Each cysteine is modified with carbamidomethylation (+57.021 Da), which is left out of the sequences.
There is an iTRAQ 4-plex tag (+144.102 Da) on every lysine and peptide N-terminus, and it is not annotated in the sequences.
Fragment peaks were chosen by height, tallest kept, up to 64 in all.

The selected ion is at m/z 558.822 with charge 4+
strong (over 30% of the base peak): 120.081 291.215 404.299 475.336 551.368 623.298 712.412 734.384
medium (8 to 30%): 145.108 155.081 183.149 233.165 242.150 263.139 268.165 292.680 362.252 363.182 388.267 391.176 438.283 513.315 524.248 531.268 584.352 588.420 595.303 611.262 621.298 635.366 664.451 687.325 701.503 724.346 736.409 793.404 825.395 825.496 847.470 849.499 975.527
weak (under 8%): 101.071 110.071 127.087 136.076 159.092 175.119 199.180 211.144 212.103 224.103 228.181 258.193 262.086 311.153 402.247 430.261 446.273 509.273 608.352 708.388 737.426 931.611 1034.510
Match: SMPYLGPSGPLGPGLIFLK (prob. 99%)
Mods: only the fixed ones
Formula: C101[13C]6H170N22[15N]2O25S
Theoretical neutral mass: 2231.2632 Da
Intensity explained: 40%
Bonds covered: 9 of 18
From protein: Y-linked serine-like protease (Prssly, A0A060GQ68)
Organism: Mus musculus
Order not fixed by the main ion series: S1-M2, P3-Y4, L5-G6, P7-G9, P10-G12, P13-L15
Interpreted peaks: 120.081 Imm-F; 136.076 Imm-Y; 145.108 cleaved tag; 212.103 int GPG; 268.165 int LGP; 291.215 y1; 363.182 b2; 404.299 y2; 509.273 int PSGPLG; 551.368 y3; 595.303 a4; 623.298 b4; 664.451 y4; 793.404 b6; 931.611 y7; 1034.510 b9

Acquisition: Sample source (organism): Mus musculus. Sample conditions: material: sperm; itraq mix: Cmtm4 knockout and wild type. Proteins were proteolysed with trypsin. The instrument was Q Exactive.